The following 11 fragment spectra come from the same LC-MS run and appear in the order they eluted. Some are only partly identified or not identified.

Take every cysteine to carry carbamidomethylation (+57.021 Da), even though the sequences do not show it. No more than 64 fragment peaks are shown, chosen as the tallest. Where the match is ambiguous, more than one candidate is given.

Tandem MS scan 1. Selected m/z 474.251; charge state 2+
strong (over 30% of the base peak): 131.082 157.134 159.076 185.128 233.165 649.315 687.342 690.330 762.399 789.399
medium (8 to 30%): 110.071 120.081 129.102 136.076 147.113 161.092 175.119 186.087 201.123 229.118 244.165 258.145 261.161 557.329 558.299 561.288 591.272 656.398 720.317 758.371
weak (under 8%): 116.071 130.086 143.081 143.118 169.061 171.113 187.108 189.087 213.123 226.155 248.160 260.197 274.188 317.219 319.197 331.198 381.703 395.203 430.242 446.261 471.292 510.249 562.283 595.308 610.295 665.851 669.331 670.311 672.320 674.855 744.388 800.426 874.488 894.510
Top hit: FLAPEASGR
Match confidence: probable, 90%
PTMs: none
Matched intensity: 13%
Protein match: Centrosomal protein of 85 kDa-like (CEP85L, Q5SZL2)
Order taken from the database: A3-G8
Peak labels:
120.081,imm. F
175.119,y1
233.165,a2
261.161,b2
669.331,y7-18
670.311,y7-17
687.342,y7
800.426,y8
Likely co-fragmented peptide: AILSNEATK, charge 2, m/z 473.76; its peaks: y1 147.113, b2 185.128, y2 248.160, y3 319.197, y5 562.283, y6 649.315, y7 762.399

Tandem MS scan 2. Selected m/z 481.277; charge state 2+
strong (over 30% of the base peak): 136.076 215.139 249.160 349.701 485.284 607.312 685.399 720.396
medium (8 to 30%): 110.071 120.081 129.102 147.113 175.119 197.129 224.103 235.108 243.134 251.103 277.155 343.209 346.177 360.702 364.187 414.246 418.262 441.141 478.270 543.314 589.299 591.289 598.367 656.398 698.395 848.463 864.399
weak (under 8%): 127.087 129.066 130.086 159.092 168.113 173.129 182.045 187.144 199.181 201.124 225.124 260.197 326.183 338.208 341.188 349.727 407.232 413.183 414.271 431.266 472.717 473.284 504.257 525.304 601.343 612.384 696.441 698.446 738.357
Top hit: LYSIAAPAR
Match confidence: confident, 99%
PTMs: none
Matched intensity: 37%
Protein match: Lysophosphatidylserine lipase ABHD12 (ABHD12, Q8N2K0)
Order taken from the database: P7-A8
Peak labels:
136.076,imm. Y
175.119,y1
249.160,a2
277.155,b2
326.183,y3-17
343.209,y3
346.177,b3-18
364.187,b3
414.246,y4
485.284,y5
598.367,y6
685.399,y7
848.463,y8
Likely co-fragmented peptide: EIIEAM(+15.99)LK, charge 2, m/z 481.77; its peaks: y1 147.113, b2 243.134, y2 260.197, y3 407.232, y4 478.270, y5 607.312, y6 720.396

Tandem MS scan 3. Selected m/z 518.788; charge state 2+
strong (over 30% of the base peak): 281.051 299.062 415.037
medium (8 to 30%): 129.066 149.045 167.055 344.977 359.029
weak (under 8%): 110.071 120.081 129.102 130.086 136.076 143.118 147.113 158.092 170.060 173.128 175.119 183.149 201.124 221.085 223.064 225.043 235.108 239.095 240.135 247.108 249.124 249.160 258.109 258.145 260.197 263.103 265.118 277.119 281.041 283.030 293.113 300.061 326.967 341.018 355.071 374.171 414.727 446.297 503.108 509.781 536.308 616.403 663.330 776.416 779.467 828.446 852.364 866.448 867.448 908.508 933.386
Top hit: GAEYVASVLK
Match confidence: probable, 90%
PTMs: none
Matched intensity: 14%
Protein match: Scinderin (SCIN, Q9Y6U3)
Order taken from the database: G1-A2, V5-A6, S7-V8
Peak labels:
129.066,b2
129.102,y1-18
130.086,y1-17
136.076,imm. Y
147.113,y1
258.109,b3
260.197,y2
446.297,y4
509.781,precursor-18^2
616.403,y6
779.467,y7
908.508,y8

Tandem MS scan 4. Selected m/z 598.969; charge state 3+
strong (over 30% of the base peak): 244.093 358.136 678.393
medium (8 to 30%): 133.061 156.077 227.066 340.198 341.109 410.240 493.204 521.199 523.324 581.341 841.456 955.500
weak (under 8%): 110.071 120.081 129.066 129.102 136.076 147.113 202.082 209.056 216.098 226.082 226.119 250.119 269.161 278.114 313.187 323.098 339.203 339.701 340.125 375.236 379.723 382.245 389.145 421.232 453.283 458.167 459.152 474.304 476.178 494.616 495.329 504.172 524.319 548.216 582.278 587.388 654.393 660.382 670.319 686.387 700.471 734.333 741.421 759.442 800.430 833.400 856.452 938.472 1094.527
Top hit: M(+15.99)M(+15.99)SGHVEYQILVVTR
Match confidence: probable, 90%
PTMs: oxidation on M1 and oxidation on M2
Matched intensity: 5%
Protein match: HCLS1-binding protein 3 (HS1BP3, Q53T59)
Order taken from the database: M1-Q9, V13-R15
Peak labels:
110.071,imm. H
136.076,imm. Y
375.236,y3
474.304,y4
548.216,b9^2
587.388,y5
700.471,y6

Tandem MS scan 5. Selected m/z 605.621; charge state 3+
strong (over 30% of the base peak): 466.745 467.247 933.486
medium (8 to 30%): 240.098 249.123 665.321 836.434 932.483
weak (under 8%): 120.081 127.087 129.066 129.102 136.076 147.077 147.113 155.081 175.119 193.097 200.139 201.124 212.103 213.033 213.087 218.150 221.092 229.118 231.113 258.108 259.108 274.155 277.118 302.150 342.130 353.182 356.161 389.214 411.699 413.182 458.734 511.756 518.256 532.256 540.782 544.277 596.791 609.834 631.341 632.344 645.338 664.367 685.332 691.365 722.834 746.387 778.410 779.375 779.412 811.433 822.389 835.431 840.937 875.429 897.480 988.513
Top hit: EQLDPDELETITM(+15.99)HK
Match confidence: probable, 90%
PTMs: oxidation on M13
Matched intensity: 14%
Protein match: UDP-glucose:glycoprotein glucosyltransferase 1 (UGGT1, Q9NYU2)
Order taken from the database: E1-Q2, P5-E7, T12-H14
Peak labels:
129.102,y1-18
147.113,y1
240.098,b2-18
258.108,b2
353.182,b3-18
532.256,y4
645.338,y5
665.321,y11^2
722.834,y12^2
746.387,y6
779.375,y13^2
811.433,y7-64
875.429,y7
988.513,y8
Likely co-fragmented peptide: EFPGFLENQK, charge 2, m/z 604.80; its peaks: b2 277.118, y3 389.214, y4 518.256, y5 631.341, y6 778.410, y7 835.431, y8 932.483

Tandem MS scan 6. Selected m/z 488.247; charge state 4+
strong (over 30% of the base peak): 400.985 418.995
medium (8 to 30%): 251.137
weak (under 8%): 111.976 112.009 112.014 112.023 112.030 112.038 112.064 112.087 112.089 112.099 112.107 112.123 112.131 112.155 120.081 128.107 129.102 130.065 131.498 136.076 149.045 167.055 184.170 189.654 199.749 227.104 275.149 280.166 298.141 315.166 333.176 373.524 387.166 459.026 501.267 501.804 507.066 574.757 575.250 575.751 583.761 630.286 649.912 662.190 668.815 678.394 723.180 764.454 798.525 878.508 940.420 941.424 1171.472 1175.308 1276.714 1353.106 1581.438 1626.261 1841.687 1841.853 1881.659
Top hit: QFHFHGWPEIGIPAEGK
Match confidence: probable, 90%
PTMs: none
Matched intensity: 16%
Protein match: Receptor-type tyrosine-protein phosphatase epsilon (PTPRE, P23469)
Order taken from the database: Q1-W7, P8-E9, I10-G11, P13-A14, E15-K17
Peak labels:
120.081,imm. F
129.102,y1-18
251.137,y5^2
315.166,y3-18
333.176,y3
501.267,y5
574.757,b9-18^2
575.250,b9-17^2
575.751,b9-17^2 13C
583.761,b9^2
668.815,b11^2
940.420,b7
941.424,b7 13C

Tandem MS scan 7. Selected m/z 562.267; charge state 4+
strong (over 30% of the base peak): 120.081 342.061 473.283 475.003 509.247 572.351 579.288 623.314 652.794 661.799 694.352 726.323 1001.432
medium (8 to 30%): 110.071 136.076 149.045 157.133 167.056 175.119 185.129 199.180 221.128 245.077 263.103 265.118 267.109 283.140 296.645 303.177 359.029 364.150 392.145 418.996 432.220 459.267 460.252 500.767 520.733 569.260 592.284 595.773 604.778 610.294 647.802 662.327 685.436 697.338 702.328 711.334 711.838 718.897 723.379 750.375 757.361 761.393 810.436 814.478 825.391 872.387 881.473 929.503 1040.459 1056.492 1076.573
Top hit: EHNFFHLDPANVVM(+15.99)FEQR
Match confidence: confident, 99%
PTMs: oxidation on M14
Matched intensity: 35%
Protein match: UDP-N-acetylhexosamine pyrophosphorylase-like protein 1 (UAP1L1, Q3KQV9)
Order taken from the database: E1-H2, N3-D8
Peak labels:
110.071,imm. H
120.081,imm. F
175.119,y1
267.109,b2
283.140,internal PAN
303.177,y2
432.220,y3
520.733,b8^2
569.260,b9^2
579.288,y4
595.773,b10-18^2
604.778,b10^2
652.794,b11-18^2
661.799,b11^2
662.327,y5-64
702.328,b12-18^2
711.334,b12^2
726.323,y5
761.393,y6-64
825.391,y6
1040.459,b8

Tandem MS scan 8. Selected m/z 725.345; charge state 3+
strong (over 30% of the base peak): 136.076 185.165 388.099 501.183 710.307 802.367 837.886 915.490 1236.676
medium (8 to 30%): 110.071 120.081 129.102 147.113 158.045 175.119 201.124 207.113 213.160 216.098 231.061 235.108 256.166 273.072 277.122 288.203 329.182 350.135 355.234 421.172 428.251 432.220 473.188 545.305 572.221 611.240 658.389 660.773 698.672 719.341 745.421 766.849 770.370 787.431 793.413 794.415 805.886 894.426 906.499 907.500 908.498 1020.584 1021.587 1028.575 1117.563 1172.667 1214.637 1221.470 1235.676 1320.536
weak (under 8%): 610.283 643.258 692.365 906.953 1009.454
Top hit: QSM(+15.99)DESLHLGWELEQISR
Match confidence: possible, 60%
Peak labels:
110.071,imm. H
175.119,y1
216.098,b2
719.341,precursor-18^3
745.421,y6
1117.563,y9

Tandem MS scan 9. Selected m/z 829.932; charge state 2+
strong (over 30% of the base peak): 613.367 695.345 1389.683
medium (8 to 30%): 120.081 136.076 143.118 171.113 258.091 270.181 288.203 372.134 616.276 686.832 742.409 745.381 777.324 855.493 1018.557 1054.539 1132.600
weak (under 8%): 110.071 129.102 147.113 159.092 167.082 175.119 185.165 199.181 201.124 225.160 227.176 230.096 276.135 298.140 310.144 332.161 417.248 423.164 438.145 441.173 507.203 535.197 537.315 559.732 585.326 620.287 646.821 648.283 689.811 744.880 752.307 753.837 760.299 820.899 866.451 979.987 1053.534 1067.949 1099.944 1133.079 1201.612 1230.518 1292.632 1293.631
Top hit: GLVPCNYLEPVELR
Match confidence: confident, 99%
PTMs: only the fixed ones
Matched intensity: 68%
Protein match: Neutrophil cytosol factor 2 (NCF2, P19878)
Order taken from the database: G1-L2, P10-V11
Peak labels:
136.076,imm. Y
143.118,a2
171.113,b2
175.119,y1
230.096,internal PC-28
258.091,internal PC
270.181,b3
288.203,y2
372.134,internal PCN
417.248,y3
438.145,internal CNY
535.197,internal PCNY
613.367,y5
646.821,y10^2
648.283,internal PCNYL
686.832,y11-17^2
695.345,y11^2
742.409,y6
744.880,y12^2
777.324,internal PCNYLE
855.493,y7
1018.557,y8
1132.600,y9
1292.632,y10
1293.631,y10 13C
1389.683,y11

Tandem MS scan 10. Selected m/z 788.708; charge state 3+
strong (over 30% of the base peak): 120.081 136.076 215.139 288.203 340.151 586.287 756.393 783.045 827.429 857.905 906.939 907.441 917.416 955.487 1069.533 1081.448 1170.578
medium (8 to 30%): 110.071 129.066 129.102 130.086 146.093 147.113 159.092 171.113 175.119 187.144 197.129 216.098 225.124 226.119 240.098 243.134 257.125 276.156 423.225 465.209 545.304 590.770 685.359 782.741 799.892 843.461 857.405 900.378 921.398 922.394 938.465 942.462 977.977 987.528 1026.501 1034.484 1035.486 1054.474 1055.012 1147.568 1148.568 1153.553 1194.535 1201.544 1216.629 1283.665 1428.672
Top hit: ELDPTNM(+15.99)TYITNQAAVYFEK
Match confidence: confident, 99%
PTMs: oxidation on M7
Matched intensity: 51%
Protein match: Stress-induced-phosphoprotein 1 (STIP1, P31948)
Order taken from the database: E1-L2, D3-Y9
Peak labels:
120.081,imm. F
129.102,y1-18
130.086,y1-17
136.076,imm. Y
147.113,y1
171.113,internal AV
215.139,a2
216.098,internal TN
225.124,b2-18
243.134,b2
276.156,y2
340.151,b3-18
423.225,y3
586.287,y4
685.359,y5
756.393,y6
827.429,y7
900.378,b8-18
938.465,y8-17
955.487,y8
1069.533,y9
1081.448,b9
1153.553,y10-17
1170.578,y10
1194.535,b10
1283.665,y11

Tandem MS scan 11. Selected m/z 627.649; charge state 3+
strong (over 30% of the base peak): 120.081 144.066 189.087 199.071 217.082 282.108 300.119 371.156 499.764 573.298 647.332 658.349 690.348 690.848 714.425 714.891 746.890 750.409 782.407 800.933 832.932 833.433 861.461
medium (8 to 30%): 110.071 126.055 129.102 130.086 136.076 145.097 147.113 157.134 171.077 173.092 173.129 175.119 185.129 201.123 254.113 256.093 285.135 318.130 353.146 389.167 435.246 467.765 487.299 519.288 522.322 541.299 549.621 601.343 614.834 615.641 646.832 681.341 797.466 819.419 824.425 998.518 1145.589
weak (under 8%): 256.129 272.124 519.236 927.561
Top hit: DTTALSFFHM(+15.99)LNGAALR
Match confidence: confident, 99%
PTMs: oxidation on M10
Matched intensity: 82%
Protein match: Leucine-rich PPR motif-containing protein, mitochondrial (LRPPRC, P42704)
Order taken from the database: D1-T2, G13-L16
Peak labels:
110.071,imm. H
120.081,imm. F
145.097,internal TA-28
157.134,internal AL-28
173.092,internal TA
173.129,internal LS-28
175.119,y1
185.129,internal AL
189.087,a2
199.071,b2-18
201.123,internal LS
217.082,b2
285.135,internal FH
300.119,b3-18
318.130,b3
371.156,b4-18
389.167,b4
467.765,y9-64^2
487.299,y5
499.764,y9^2
519.236,internal SFFH
541.299,y10-64^2
573.298,y10^2
601.343,y6
614.834,y11-64^2
646.832,y11^2
658.349,y12-64^2
681.341,y12-18^2
690.348,y12^2
690.848,y12^2 13C
714.425,y7
714.891,y13-64^2
746.890,y13^2
750.409,y14-64^2
782.407,y14^2
797.466,y8-64
800.933,y15-64^2
824.425,y15-17^2
832.932,y15^2
833.433,y15^2 13C
861.461,y8
998.518,y9
1145.589,y10

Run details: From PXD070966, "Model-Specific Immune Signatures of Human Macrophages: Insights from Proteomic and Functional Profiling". This one is from Homo sapiens. Experimental condition: material: PBMC-derived macrophages; treatment: untreated; time: 48 h; medium: RPMI-1640 with 5% human serum and M-CSF. For digestion, trypsin was used. The mass spectrometer used was Orbitrap Exploris 480, with HCD as the fragmentation method.